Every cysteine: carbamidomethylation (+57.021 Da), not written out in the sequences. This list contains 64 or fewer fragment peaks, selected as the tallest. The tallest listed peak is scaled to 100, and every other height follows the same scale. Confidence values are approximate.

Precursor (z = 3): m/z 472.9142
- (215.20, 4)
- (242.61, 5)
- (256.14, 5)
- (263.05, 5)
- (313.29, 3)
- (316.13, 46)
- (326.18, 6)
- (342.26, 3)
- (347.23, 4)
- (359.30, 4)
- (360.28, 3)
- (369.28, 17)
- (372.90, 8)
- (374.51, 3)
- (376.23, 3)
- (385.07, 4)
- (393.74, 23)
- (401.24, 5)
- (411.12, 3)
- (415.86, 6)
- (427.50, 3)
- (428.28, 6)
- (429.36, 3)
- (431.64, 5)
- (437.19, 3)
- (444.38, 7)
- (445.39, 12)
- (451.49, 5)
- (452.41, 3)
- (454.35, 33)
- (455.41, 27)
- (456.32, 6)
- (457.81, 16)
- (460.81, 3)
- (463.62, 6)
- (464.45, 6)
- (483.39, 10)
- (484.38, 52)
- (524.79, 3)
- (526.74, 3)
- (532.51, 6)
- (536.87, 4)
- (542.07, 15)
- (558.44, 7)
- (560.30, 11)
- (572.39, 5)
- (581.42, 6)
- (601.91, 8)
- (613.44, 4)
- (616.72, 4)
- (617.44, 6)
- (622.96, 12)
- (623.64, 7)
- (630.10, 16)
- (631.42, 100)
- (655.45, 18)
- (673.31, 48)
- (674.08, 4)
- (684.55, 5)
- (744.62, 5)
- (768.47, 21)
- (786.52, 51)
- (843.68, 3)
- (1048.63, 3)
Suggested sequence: TIDDDLLFDIAR[Label:13C(6)15N(4)]
Estimated confidence: 0.99
Theoretical neutral mass: 1415.7172 Da | Error: +2.5 ppm | Protein match: 5-methyltetrahydropteroyltriglutamate--homocysteine methyltransferase (metE, A6QE38) | Neutral mass: 1415.721 Da | Residues whose order the peaks leave open: T1-I2, A11-R12
Peak annotations:
- (215.20, 4) b2
- (242.61, 5) n/a
- (256.14, 5) y2
- (263.05, 5) n/a
- (313.29, 3) n/a
- (316.13, 46) y5 2+
- (326.18, 6) n/a
- (342.26, 3) n/a
- (347.23, 4) n/a
- (359.30, 4) n/a
- (360.28, 3) n/a
- (369.28, 17) y3
- (372.90, 8) y6 2+
- (374.51, 3) n/a
- (376.23, 3) n/a
- (385.07, 4) n/a
- (393.74, 23) b7 2+
- (401.24, 5) n/a
- (411.12, 3) n/a
- (415.86, 6) n/a
- (427.50, 3) n/a
- (428.28, 6) n/a
- (429.36, 3) n/a
- (431.64, 5) n/a
- (437.19, 3) n/a
- (444.38, 7) n/a
- (445.39, 12) b4
- (451.49, 5) n/a
- (452.41, 3) n/a
- (454.35, 33) n/a
- (455.41, 27) n/a
- (456.32, 6) n/a
- (457.81, 16) n/a
- (460.81, 3) n/a
- (463.62, 6) n/a
- (464.45, 6) n/a
- (483.39, 10) n/a
- (484.38, 52) y4
- (524.79, 3) b9 2+
- (526.74, 3) n/a
- (532.51, 6) n/a
- (536.87, 4) n/a
- (542.07, 15) n/a
- (558.44, 7) n/a
- (560.30, 11) b5
- (572.39, 5) n/a
- (581.42, 6) b10 2+
- (601.91, 8) y10 2+
- (613.44, 4) y5-H2O
- (616.72, 4) n/a
- (617.44, 6) n/a
- (622.96, 12) n/a
- (623.64, 7) n/a
- (630.10, 16) n/a
- (631.42, 100) y5
- (655.45, 18) b6-H2O
- (673.31, 48) b6
- (674.08, 4) n/a
- (684.55, 5) n/a
- (744.62, 5) y6
- (768.47, 21) b7-H2O
- (786.52, 51) b7
- (843.68, 3) n/a
- (1048.63, 3) b9

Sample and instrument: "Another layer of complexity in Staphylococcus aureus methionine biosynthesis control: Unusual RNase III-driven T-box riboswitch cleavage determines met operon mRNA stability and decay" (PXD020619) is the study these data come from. The specimen is from Staphylococcus aureus subsp. aureus str. Newman. Peptides were generated by digestion with trypsin. MS/MS fragmentation: CID. Expect fragment mass errors of up to 0.5 m/z.